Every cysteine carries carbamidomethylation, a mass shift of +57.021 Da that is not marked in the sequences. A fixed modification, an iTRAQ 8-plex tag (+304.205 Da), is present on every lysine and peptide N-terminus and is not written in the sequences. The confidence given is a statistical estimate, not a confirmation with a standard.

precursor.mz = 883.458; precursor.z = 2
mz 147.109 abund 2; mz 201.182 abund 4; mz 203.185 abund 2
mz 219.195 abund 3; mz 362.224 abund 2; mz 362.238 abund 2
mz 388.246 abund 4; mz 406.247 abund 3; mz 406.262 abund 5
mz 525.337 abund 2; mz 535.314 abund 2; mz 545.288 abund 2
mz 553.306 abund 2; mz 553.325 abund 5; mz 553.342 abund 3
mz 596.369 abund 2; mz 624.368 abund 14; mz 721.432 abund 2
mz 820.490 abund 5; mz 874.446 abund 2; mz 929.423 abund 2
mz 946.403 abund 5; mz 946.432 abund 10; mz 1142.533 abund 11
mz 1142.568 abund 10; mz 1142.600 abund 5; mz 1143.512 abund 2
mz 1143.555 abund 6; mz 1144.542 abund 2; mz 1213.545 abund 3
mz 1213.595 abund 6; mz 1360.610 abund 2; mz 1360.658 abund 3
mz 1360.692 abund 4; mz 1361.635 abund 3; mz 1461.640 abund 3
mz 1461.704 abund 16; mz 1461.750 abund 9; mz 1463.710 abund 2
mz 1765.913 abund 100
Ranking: {"TFAPVPCGSPLCR": 0.99}
Elemental formula: C70[13C]7H124N21[15N]O21S2 | Protein match: Peptidase A1 domain-containing protein (Ahy_A08g041108, A0A445C1N1) | Protein's organism: Arachis hypogaea | Precursor neutral mass: 1764.901 Da | Stretches of unproven order: P6-S9, P10-R13
Peak identities: 406.262 [b1+] | 525.337 [a2+] | 535.314 [b2-H2O+] | 545.288 [y4+] | 553.325 [b2+] | 596.369 [a3+] | 624.368 [b3+] | 721.432 [b4+] | 820.490 [b5+] | 874.446 [precursor-H2O++] | 946.432 [y8+] | 1142.533 [y10+] | 1213.595 [y11+] | 1360.658 [y12+] | 1765.913 [precursor+]

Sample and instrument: The material is from Arachis hypogaea. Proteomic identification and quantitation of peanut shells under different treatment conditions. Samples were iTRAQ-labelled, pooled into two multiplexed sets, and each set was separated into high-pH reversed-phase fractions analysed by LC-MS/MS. The sample: run type: fraction series; material: shell; extract: high-pH reversed-phase peptide fraction; itraq channels: mixed treatment conditions. enzyme=trypsin. Which instrument? TripleTOF 5600.